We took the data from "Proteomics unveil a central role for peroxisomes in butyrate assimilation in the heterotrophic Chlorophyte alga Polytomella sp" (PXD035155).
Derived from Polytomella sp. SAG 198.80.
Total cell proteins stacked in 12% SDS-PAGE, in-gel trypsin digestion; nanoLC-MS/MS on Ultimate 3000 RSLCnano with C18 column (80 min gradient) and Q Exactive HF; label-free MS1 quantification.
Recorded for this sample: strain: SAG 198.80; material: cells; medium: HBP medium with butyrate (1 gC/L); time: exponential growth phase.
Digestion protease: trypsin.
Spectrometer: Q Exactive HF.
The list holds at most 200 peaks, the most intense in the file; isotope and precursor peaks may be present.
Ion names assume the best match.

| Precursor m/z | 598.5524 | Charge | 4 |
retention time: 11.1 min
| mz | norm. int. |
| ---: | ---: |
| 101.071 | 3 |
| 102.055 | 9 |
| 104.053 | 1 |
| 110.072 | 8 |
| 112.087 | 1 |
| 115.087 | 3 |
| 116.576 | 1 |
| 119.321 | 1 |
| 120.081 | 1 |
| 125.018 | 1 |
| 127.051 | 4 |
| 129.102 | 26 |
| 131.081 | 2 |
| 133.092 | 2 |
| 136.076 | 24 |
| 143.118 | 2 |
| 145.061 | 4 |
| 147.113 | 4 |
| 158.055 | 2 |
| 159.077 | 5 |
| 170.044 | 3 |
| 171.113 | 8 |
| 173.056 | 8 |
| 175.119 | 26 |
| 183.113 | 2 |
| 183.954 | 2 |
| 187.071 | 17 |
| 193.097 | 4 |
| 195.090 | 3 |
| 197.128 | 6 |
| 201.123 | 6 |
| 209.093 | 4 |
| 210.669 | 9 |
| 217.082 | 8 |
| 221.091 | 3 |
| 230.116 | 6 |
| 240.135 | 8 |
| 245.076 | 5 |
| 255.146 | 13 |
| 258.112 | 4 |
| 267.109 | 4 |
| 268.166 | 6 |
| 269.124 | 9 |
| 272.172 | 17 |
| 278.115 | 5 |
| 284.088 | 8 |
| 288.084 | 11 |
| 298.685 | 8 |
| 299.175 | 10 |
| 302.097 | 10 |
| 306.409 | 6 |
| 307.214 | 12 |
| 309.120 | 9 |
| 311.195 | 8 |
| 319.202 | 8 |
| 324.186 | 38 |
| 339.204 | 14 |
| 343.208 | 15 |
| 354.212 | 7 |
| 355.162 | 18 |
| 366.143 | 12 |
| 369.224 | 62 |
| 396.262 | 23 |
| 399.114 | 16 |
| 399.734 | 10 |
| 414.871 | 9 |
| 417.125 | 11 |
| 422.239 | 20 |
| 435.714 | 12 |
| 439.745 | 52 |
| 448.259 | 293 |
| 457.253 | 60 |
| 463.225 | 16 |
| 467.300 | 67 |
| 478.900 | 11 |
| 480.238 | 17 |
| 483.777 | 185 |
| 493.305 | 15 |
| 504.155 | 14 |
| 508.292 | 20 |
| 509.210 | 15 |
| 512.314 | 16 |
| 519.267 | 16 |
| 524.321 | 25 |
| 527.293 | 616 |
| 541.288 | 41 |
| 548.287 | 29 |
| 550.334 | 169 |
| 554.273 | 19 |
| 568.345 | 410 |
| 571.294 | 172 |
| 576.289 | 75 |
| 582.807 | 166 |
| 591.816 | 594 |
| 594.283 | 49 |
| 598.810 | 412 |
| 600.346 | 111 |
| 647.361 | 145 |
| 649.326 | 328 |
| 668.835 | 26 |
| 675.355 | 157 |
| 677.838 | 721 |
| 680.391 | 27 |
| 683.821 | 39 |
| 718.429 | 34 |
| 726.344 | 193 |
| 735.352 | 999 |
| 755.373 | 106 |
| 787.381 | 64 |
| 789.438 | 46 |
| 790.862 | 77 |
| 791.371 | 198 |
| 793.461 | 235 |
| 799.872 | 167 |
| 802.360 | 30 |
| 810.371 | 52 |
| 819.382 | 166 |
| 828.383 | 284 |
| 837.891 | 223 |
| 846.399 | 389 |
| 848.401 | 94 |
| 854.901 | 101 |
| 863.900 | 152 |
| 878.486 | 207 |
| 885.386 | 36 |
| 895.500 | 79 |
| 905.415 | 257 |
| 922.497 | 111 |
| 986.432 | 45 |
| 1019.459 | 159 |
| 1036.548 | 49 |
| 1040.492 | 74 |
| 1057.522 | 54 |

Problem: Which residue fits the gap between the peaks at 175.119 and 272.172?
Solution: The gap is 97.053, which matches proline (P), residue mass 97.053.

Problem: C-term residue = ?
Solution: R (arginine).

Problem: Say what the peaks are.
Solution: y1 at 175.12, y2 at 272.17, y3 at 369.22, y5(2+) at 298.69, y7(2+) at 399.73, y8(2+) at 448.26, y8(3+) at 299.18, y9(2+) at 483.78, y10(2+) at 527.29, y11(2+) at 591.82, y12(2+) at 649.33, y13(2+) at 677.84, y14(2+) at 735.35, y15(2+) at 799.87, y16(2+) at 828.38, y17(2+) at 863.90, b4 at 396.26, b5 at 467.30, b6 at 568.35, b9 at 793.46, b10 at 922.50, b11(2+) at 519.27, y2-17 at 255.15, y8-17 at 878.49, y8-17(2+) at 439.75, y10-17 at 1036.55, y11-18(2+) at 582.81, y13-18(2+) at 668.84, y14-18(2+) at 726.34, y15-18(2+) at 790.86, y16-18(2+) at 819.38, y17-18(2+) at 854.90, b3-18 at 307.21, b6-18 at 550.33, b8-18 at 718.43, int. SA-28 at 131.08, int. VA-28 at 143.12, int. N(+0.98)G-28 at 145.06, int. SA at 159.08, int. VA at 171.11, int. N(+0.98)G at 173.06, int. GE at 187.07, int. PV at 197.13, int. ES at 217.08, int. EN(+0.98) at 245.08, int. PVA at 268.17, int. GEN(+0.98)-18 at 284.09, int. N(+0.98)GD at 288.08, int. GEN(+0.98) at 302.10, int. PVAA at 339.20, int. PAGE at 355.16, int. EN(+0.98)GD at 417.13, E immonium at 102.06, R-17 immonium at 112.09

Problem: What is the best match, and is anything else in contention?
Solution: KPVAATPAGEN(+0.98)GDESAPTTARPPR - 0.99

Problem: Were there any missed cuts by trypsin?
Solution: No, none.

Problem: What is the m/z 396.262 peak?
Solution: m/z 396.262 = b4; the first 4 residues (KPVA), charge 1+.